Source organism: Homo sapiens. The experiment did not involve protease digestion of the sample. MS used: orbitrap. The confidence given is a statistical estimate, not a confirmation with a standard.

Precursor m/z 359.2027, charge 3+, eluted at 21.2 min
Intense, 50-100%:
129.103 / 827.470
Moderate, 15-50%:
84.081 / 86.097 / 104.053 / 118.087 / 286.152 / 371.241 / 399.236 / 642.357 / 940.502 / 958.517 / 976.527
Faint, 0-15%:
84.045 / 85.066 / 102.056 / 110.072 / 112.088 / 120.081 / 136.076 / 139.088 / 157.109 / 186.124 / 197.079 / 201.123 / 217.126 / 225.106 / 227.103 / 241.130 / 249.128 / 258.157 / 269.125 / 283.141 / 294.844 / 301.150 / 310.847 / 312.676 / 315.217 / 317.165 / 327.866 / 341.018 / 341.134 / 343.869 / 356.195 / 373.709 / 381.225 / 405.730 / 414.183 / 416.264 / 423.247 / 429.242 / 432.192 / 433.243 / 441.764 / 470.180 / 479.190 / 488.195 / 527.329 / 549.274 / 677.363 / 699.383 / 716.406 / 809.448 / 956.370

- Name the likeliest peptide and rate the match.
  REIKDGKMV 99%

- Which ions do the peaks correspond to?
  * 84.045 = Imm-E-H2O
* 84.081 = Imm-K-NH3
* 86.097 = Imm-L/I
* 102.056 = Imm-E
* 104.053 = Imm-M
* 112.088 = Imm-R-NH3
* 118.087 = y1
* 186.124 = internal-GK
* 249.128 = y2
* 258.157 = a2
* 269.125 = b2-NH3
* 286.152 = b2
* 301.150 = internal-KDG
* 312.676 = b5-H2O^2+
* 317.165 = internal-GKM
* 371.241 = a3
* 381.225 = b3-H2O
* 399.236 = b3
* 405.730 = b7-NH3^2+
* 432.192 = internal-DGKM
* 527.329 = b4
* 549.274 = y5
* 642.357 = b5
* 677.363 = y6
* 699.383 = b6
* 827.470 = b7
* 940.502 = b8-H2O
* 958.517 = b8